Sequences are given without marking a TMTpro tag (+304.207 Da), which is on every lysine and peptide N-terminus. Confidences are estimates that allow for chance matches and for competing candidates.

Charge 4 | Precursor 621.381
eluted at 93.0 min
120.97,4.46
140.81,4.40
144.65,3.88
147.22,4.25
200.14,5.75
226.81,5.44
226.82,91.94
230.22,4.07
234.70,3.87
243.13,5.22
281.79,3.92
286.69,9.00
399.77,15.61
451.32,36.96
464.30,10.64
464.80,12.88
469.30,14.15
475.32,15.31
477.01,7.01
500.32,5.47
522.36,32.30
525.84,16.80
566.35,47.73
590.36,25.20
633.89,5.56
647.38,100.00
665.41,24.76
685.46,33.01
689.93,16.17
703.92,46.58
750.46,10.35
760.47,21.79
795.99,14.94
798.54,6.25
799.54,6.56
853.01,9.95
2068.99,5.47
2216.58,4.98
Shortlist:
  AKEIENIIANLVDK: secure, 99%
PTMs: only the fixed ones; Chemical formula: C93[13C]21H195N21[15N]6O32; Theoretical neutral mass: 2481.4988 Da; Matched intensity: 53%; Bonds covered: 11 of 13; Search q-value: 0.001; Protein match: Adenylate cyclase (cyaA, Q6MNW4); Location: 52-65; Organism: Bdellovibrio bacteriovorus; Observed mass: 2481.495 Da; Order not shown by the fragments: A1-E3
Fragment assignments: int EI = 243.13 | y1 = 451.32 | b3^2 = 469.30 | b4^2 = 525.84 | y2 = 566.35 | b5^2 = 590.36 | b6^2 = 647.38 | y3 = 665.41 | b7^2 = 703.92 | b8^2 = 760.47 | b9^2 = 795.99 | b10^2 = 853.01

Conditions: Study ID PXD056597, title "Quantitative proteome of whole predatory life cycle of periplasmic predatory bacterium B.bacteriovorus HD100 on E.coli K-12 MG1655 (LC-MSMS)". Sample species: Bdellovibrio bacteriovorus HD100. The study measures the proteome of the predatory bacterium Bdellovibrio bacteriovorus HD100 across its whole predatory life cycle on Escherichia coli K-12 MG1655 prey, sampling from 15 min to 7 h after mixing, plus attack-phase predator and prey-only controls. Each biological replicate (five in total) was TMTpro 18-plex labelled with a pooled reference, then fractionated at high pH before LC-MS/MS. Recorded for this sample: strain: HD100 and K-12 MG1655; material: cell pellet; genotype: wild type; medium: Ca/HEPES buffer. The peptides result from digestion with trypsin. Mass spectrometer used: Orbitrap Fusion Lumos.